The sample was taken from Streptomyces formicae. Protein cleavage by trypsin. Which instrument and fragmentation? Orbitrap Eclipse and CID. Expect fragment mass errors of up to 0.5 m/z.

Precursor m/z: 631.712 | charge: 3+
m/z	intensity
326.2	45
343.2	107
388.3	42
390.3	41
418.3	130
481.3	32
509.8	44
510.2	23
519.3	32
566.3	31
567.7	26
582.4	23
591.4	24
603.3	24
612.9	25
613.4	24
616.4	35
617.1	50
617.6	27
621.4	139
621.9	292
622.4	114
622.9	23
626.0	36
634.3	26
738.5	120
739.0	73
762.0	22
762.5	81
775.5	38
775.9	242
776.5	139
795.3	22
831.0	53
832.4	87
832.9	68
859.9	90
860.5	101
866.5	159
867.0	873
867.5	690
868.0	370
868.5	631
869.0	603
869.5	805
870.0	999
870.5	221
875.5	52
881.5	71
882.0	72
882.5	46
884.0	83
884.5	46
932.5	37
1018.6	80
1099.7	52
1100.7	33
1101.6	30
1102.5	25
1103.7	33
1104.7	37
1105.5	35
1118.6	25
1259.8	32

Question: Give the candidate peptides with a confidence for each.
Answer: {"[+304.2071]-ITDQLGWK[+304.2071]PAR": "99%"}

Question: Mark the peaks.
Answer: 343.2: y3, 775.5: y4, 388.3: y4++, 481.3: y5++, 1018.6: y6, 509.8: y6++, 566.3: y7++, 1259.8: y8, 738.5: y10++, 418.3: b1, 519.3: b2, 634.3: b3, 762.5: b4, 875.5: b5, 932.5: b6, 1118.6: b7, 775.9: b8++, 859.9: b10++, 326.2: y3-NH3, 616.4: b3-H2O, 390.3: a1, 621.9: y8-NH3++ or y8-H2O++